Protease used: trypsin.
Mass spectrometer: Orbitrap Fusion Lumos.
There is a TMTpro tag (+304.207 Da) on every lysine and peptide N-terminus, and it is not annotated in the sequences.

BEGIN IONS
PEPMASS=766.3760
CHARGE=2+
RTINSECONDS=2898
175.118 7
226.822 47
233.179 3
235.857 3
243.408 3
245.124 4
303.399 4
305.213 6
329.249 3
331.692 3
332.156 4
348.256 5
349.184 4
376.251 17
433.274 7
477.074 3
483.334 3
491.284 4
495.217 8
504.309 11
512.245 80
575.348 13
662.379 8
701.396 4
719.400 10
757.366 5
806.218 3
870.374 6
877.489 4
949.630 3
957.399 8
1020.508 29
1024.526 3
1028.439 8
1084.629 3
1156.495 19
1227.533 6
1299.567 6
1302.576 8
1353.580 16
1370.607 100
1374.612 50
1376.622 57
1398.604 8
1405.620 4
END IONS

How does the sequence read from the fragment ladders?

For the precursor at m/z 766.3760 in charge state 2+, the neutral mass is 1530.737 Da.

For the y series, read from the C-terminus and start from water plus a proton (19.018):
y1 175.118: +156.100 = R
y3 349.184: +174.066 = maybe A + C, or S + S; order not shown
y4 512.245: +163.061 = Y
y 870.374: +358.129 = residues left unassigned
y 957.399: +87.025 = S
y 1028.439: +71.040 = A
y 1156.495: +128.056 = maybe Q, or A + G; order not shown
Beyond the last y ion, up to the whole peptide (MH+): 375.25 = A with the terminal +304.21

Start at 1.007 (a proton) and follow the b series from the N-terminus:
b1 376.251: +375.244 = A with the terminal +304.21
b2 433.274: +57.023 = G
b3 504.309: +71.035 = A
b4 575.348: +71.039 = A
b5 662.379: +87.031 = S
b6 719.400: +57.021 = G
b8 1020.508: +301.108 = maybe D + W; order not shown

So far the sequence reads AGAASG(301.108 Da)Y(174.066 Da)R, with masses in place of the unread parts.

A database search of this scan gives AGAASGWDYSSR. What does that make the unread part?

WD accounts for the 301.108 gap (calc. 301.106).
SS accounts for the 174.066 gap (calc. 174.064).
Total: 1530.739 Da calculated, 1530.737 Da from the precursor.

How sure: 99%
Peak identities: 175.118 -> y1; 245.124 -> y2-NH3; 305.213 -> whole tag; 332.156 -> y3-NH3; 348.256 -> a1; 349.184 -> y3; 376.251 -> b1; 433.274 -> b2; 495.217 -> y4-NH3; 504.309 -> b3; 512.245 -> y4; 575.348 -> b4; 662.379 -> b5; 701.396 -> b6-H2O; 719.400 -> b6; 757.366 -> precursor-H2O++; 870.374 -> y7; 957.399 -> y8; 1020.508 -> b8; 1028.439 -> y9; 1156.495 -> y11